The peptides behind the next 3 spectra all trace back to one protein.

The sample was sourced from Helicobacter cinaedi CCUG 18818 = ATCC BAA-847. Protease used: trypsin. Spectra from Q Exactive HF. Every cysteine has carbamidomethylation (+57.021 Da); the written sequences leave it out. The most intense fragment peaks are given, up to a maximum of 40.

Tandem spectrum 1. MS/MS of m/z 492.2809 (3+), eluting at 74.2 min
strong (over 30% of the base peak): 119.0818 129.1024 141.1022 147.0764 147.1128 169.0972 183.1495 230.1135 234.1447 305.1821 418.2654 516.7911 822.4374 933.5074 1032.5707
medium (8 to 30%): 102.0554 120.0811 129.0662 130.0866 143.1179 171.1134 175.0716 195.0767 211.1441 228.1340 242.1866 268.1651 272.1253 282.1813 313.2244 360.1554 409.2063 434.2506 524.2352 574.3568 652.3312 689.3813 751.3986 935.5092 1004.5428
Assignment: TQLKAPFDGVIASK, probability 0.99
Fragment assignments: F immonium at 120.0811, y1-H2O+ at 129.1024, y1-NH3+ at 130.0866, y1+ at 147.1128, b2+ at 230.1135, y2+ at 234.1447, y3+ at 305.1821, internal-LKA at 313.2244, internal-PFD at 360.1554, y4+ at 418.2654, y6+ at 574.3568, y7+ at 689.3813, y9+ at 933.5074, y10+ at 1004.5428
Probably mixed in: SSPAVPIAVKDFDK (3+, m/z 491.94): b2+ at 175.0716, b3+ at 272.1253, y3+ at 409.2063, y4+ at 524.2352, y5+ at 652.3312, y6+ at 751.3986, y7+ at 822.4374, y9+ at 1032.5707

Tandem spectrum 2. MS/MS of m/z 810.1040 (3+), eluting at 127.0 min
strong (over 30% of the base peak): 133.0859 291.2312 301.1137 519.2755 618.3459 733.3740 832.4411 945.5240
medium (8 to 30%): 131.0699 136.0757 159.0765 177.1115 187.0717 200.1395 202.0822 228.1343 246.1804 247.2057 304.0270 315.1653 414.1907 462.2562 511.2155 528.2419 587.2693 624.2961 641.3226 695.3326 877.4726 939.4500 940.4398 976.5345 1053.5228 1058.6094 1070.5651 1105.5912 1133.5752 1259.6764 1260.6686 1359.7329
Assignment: DANLNLATSGIVSNILVDVGSEVK, probability 0.99
Fragment assignments: a2+ at 159.0765, b2+ at 187.0717, internal-NL-CO at 200.1395, internal-SN at 202.0822, internal-NL at 228.1343, y2+ at 246.1804, b3+ at 301.1137, internal-SNI at 315.1653, y4+ at 462.2562, b5-NH3+ at 511.2155, y5+ at 519.2755, b5+ at 528.2419, y6+ at 618.3459, b6-NH3+ at 624.2961, b6+ at 641.3226, b7-NH3+ at 695.3326, y7+ at 733.3740, y8+ at 832.4411, b10-H2O+ at 939.4500, b10-NH3+ at 940.4398, y9+ at 945.5240, b11-NH3+ at 1053.5228, y10+ at 1058.6094, y12+ at 1259.6764

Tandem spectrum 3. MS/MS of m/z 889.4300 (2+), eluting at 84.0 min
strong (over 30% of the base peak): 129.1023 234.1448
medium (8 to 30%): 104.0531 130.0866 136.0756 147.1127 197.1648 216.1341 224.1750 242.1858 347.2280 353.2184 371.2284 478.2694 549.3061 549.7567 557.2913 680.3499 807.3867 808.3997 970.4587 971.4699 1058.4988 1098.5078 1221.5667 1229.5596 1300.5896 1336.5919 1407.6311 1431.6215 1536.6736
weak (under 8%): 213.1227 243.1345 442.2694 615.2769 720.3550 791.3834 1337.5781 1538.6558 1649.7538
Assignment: KLEADYSYQMAMLSK, probability 0.99
Fragment assignments: M immonium at 104.0531, y1-H2O+ at 129.1023, y1-NH3+ at 130.0866, Y immonium at 136.0756, y1+ at 147.1127, y2-H2O+ at 216.1341, b2-H2O+ at 224.1750, y2+ at 234.1448, b2+ at 242.1858, internal-LE at 243.1345, y3+ at 347.2280, b3-H2O+ at 353.2184, b3+ at 371.2284, b4+ at 442.2694, y4+ at 478.2694, y5+ at 549.3061, b9++ at 549.7567, b5+ at 557.2913, b10++ at 615.2769, y6+ at 680.3499, b6+ at 720.3550, y7-NH3+ at 791.3834, b7+ at 807.3867, y7+ at 808.3997, b8+ at 970.4587, y8+ at 971.4699, y9+ at 1058.4988, b9+ at 1098.5078, y10+ at 1221.5667, b10+ at 1229.5596, b11+ at 1300.5896, y11+ at 1336.5919, y12+ at 1407.6311, b12+ at 1431.6215, y13+ at 1536.6736, y14+ at 1649.7538

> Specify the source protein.
CzcB-like barrel-sandwich hybrid domain-containing protein (HCBAA847_0629, A0AAI8QFR2).

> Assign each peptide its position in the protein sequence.
DANLNLATSGIVSNILVDVGSEVK (32-55), KLEADYSYQMAMLSK (110-124), TQLKAPFDGVIASK (125-138).

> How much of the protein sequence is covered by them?
23% of the protein: 53 of 232 residues.